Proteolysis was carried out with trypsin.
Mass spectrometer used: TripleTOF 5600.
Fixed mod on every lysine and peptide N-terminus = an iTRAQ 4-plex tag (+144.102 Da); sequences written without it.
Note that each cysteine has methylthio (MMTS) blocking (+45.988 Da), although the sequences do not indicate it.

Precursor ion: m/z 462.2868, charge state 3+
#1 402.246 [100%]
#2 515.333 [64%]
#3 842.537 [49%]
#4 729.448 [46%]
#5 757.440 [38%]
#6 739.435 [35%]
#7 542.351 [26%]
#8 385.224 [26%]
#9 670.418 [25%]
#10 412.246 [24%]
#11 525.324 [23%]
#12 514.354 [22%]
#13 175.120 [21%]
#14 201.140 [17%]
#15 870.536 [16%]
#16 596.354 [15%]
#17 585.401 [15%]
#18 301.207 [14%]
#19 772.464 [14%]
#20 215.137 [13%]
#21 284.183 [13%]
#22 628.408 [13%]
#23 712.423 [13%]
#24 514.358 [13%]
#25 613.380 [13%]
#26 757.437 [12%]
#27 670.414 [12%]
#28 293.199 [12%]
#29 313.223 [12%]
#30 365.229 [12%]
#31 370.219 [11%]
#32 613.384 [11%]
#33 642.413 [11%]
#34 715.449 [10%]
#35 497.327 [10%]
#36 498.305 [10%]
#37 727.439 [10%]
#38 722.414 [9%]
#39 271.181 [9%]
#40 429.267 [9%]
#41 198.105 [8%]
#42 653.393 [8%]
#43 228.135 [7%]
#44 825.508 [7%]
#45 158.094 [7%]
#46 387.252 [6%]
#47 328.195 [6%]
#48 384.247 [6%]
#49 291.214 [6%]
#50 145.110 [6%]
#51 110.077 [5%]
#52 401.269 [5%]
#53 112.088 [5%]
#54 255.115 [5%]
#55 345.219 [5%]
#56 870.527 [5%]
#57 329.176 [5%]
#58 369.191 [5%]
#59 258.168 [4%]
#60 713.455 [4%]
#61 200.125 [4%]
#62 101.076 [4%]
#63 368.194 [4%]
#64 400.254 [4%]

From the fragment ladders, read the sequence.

Precursor (3+) at m/z 462.2868: neutral mass 1383.839 Da.

Reading the y ions from the C-terminus, with water plus a proton (19.018) as the start:
y1 175.120: +156.102 = R
y3 345.219: +170.099 = a gap that fits A + V, or G + L/I (order open)
y4 402.246: +57.027 = G
y5 515.333: +113.087 = L/I
y6 628.408: +113.075 = L/I
y7 715.449: +87.041 = S
y8 772.464: +57.015 = G
Between the last y ion and the whole peptide (MH+): 612.38 = unidentified residues

b ladder from the N-terminus, baseline proton = 1.007:
b1 301.207: +300.200 = R with the terminal +144.10
b2 429.267: +128.060 = Q
b3 542.351: +113.084 = L/I
b4 613.384: +71.033 = A
b5 670.414: +57.030 = G
b6 757.440: +87.026 = S
b7 870.527: +113.087 = L/I

What the steps support is RQLAGSLLG<gap 170.099>R; they leave the rest open. Each L may be isoleucine.

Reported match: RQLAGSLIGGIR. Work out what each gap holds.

170.099: GI, 170.106 by calculation
Total: 1383.843 Da calculated, 1383.839 Da from the precursor.

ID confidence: 99%
Ions assigned:
112.088	Imm-R-NH3
145.110	tag ion
158.094	y1-NH3
175.120	y1
215.137	b2++
228.135	int(IGG)
258.168	y5++
271.181	y2-NH3
301.207	b1
328.195	y3-NH3
345.219	y3
370.219	b6-H2O++
385.224	y4-NH3
401.269	a2
402.246	y4
412.246	b2-NH3
429.267	b2
498.305	y5-NH3
514.358	a3
515.333	y5
525.324	b3-NH3
542.351	b3
596.354	b4-NH3
613.384	b4
628.408	y6
642.413	a5
653.393	b5-NH3
670.414	b5
715.449	y7
729.448	a6
739.435	b6-H2O
757.440	b6
772.464	y8
825.508	y9-H2O
870.527	b7